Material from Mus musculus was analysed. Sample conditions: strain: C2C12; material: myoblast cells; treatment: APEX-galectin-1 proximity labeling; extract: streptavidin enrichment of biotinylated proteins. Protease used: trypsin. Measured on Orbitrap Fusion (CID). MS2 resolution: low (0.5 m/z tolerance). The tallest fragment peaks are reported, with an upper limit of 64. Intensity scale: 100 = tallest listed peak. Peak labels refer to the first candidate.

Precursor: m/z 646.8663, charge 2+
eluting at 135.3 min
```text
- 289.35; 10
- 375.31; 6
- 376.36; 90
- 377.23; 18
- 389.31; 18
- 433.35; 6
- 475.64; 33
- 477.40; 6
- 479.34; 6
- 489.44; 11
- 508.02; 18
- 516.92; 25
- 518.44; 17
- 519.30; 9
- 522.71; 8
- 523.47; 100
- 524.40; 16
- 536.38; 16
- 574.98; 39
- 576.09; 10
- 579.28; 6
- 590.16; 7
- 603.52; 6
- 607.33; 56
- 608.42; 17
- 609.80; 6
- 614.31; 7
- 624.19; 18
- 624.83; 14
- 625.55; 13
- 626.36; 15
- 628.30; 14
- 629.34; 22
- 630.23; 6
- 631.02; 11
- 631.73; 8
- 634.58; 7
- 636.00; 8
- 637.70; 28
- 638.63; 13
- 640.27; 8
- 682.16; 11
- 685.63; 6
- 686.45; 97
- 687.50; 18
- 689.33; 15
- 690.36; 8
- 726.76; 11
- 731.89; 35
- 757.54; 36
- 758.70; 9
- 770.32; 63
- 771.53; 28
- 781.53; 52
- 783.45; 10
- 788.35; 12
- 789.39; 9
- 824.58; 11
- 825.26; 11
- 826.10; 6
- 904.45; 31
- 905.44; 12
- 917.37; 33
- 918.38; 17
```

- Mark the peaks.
  523.47: y2, 686.45: y3, 376.36: y1, 770.32: b6, 607.33: b5, 757.54: y4, 917.37: b7, 904.45: y5, 516.92: y6²⁺, 687.50: y3 13C, 377.23: y1 13C, 389.31: b3, 918.38: b7 13C, 608.42: b5 13C, 524.40: y2 13C, 536.38: b4, 905.44: y5 13C, 758.70: y4 13C, 579.28: a5

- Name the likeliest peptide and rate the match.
  FLQFAYFK[TMT6plex]
Confidence: 99%

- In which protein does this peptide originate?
  Cartilage-associated protein (Crtap, Q9CYD3), residues 149 to 156.

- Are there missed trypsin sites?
  Zero.

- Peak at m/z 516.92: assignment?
  The peak at m/z 516.92 is assigned to y6²⁺, which represents the last 6 residues (QFAYFK), charge 2+.